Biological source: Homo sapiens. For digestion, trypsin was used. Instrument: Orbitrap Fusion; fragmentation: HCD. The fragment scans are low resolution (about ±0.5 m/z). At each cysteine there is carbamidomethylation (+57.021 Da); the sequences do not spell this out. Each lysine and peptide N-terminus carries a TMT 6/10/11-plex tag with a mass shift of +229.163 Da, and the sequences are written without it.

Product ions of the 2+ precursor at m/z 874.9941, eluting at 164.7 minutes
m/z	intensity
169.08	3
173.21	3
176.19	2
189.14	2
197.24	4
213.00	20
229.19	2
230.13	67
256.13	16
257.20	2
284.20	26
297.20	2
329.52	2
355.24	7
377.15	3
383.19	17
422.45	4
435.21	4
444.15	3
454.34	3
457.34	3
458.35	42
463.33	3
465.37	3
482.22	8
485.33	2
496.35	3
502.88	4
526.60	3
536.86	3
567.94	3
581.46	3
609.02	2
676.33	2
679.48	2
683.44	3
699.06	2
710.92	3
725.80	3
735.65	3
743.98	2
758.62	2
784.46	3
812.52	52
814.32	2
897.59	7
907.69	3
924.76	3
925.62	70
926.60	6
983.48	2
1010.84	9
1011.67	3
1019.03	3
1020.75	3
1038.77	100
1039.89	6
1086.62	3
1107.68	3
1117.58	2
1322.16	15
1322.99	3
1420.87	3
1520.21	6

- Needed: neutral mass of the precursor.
  Result 1747.974 Da; calc: (m/z − 1.00728) × 2.

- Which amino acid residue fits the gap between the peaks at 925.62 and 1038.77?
  For a gap of 113.15, the match is leucine or isoleucine (L/I), with residue mass 113.08.

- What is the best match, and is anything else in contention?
  LDPQELLPWVVPN
Conf.: 0.99

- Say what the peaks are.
  y2-NH3+	213.00
y2+	230.13
b2+	458.35
b4+	683.44
a5+	784.46
b5+	812.52
a6+	897.59
b6-H2O+	907.69
b6+	925.62
b6+ M+1	926.60
a7+	1010.84
b7-H2O+	1020.75
b7+	1038.77
b7+ M+1	1039.89
b8-H2O+	1117.58
b9+	1322.16
b9+ M+1	1322.99
b10+	1420.87